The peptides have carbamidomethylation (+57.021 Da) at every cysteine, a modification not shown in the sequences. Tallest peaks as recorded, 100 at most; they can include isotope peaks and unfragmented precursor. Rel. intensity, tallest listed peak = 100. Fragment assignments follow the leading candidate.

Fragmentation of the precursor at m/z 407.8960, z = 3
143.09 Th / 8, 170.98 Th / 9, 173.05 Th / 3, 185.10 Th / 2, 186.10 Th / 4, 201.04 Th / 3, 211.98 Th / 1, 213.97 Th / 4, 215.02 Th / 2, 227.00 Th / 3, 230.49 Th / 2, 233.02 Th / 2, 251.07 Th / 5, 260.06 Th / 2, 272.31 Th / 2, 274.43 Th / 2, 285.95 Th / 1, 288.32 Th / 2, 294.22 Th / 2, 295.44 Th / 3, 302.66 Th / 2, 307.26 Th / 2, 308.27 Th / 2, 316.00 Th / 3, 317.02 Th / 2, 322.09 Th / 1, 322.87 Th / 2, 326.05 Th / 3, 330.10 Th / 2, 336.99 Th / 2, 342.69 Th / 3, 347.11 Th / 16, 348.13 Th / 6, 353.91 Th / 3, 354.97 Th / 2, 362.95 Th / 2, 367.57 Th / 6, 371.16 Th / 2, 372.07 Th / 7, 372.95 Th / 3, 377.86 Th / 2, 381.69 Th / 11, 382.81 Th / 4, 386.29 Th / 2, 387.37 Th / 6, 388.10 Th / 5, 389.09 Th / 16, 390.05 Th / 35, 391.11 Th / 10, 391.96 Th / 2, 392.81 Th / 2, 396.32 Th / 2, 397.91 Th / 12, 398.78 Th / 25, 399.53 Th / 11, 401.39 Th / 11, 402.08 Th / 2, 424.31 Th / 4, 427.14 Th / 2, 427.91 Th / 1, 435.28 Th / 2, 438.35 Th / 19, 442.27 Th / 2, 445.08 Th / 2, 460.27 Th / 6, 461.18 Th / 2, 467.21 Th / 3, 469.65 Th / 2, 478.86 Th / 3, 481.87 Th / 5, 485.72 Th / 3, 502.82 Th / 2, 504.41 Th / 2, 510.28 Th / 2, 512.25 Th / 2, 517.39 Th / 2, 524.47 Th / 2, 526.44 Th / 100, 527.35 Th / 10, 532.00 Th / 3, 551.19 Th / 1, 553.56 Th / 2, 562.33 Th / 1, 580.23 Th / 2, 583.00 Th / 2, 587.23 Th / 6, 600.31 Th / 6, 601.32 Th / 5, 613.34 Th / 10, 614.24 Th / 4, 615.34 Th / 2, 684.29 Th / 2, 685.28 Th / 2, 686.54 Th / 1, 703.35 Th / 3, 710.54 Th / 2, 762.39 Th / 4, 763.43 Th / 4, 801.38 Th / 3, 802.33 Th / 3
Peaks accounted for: 347.11 [y3], 460.27 [y4], 801.38 [y7], 401.39 [y7²⁺], 526.44 [y9²⁺], 389.09 [y10³⁺], 170.98 [b2], 762.39 [b7], 381.69 [b7²⁺], 438.35 [b8²⁺], 461.18 [y4 isotope]
Possible identities: {"GILHPPFLGDR": "high"}
Chemical formula: C57H88N16O14
Calculated monoisotopic mass: 1220.6666 Da
Precursor error: -0.3 ppm
Intensity explained: 37%
Backbone bonds with an ion: 5 of 10

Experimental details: For digestion, trypsin was used. The spectra were recorded with CID fragmentation. Fragments were measured at unit resolution, so match them within 0.5 m/z.